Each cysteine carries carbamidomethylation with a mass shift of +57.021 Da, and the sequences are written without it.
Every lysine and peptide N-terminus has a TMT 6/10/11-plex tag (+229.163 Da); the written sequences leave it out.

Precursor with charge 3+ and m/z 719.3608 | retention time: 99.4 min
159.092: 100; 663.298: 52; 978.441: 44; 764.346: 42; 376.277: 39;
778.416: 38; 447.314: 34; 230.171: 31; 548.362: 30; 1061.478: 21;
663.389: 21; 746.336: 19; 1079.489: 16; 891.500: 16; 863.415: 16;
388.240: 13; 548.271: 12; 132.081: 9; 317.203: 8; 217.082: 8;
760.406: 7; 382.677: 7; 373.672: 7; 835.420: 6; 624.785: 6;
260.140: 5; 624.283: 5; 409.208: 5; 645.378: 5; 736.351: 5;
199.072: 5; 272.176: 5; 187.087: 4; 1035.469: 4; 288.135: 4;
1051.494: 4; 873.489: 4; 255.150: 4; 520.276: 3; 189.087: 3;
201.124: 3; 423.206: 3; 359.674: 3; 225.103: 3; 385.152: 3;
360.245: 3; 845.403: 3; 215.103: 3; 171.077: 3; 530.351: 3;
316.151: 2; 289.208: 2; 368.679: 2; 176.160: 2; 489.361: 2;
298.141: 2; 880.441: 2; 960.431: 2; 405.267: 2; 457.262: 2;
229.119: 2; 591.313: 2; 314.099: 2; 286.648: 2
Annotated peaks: 376.277 (y1), 447.314 (y2), 548.362 (y3), 663.389 (y4), 778.416 (y5), 891.500 (y6), 317.203 (b1), 388.240 (b2), 548.271 (b3), 663.298 (b4), 764.346 (b5), 863.415 (b6), 978.441 (b7), 1079.489 (b8), 530.351 (y3-H2O), 645.378 (y4-H2O), 760.406 (y5-H2O), 873.489 (y6-H2O), 746.336 (b5-H2O), 845.403 (b6-H2O), 960.431 (b7-H2O), 1061.478 (b8-H2O), 289.208 (a1), 360.245 (a2), 520.276 (a3), 736.351 (a5), 835.420 (a6), 1051.494 (a8), 189.087 (internal-DT-CO), 199.072 (internal-DT-H2O), 201.124 (internal-TV), 215.103 (internal-VD), 217.082 (internal-DT), 229.119 (internal-LD), 260.140 (internal-TW-CO), 288.135 (internal-TW), 298.141 (internal-DTV-H2O), 316.151 (internal-DTV), 159.092 (immonium W), 230.171 (whole tag)
Candidate: SACDTVDTWLDDTAK 0.99
Modified residues: only the fixed ones | Matched intensity: 88% | Bond coverage: 14 of 14 | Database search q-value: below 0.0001 | Residues whose order the peaks leave open: none

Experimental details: Organism: Mus musculus. The sample: material: spinal cord, Triton X-100 insoluble fraction; extract: 0.5% Triton X-100 insoluble fraction. The proteins underwent trypsin digestion. Spectra were acquired on Orbitrap Fusion Lumos.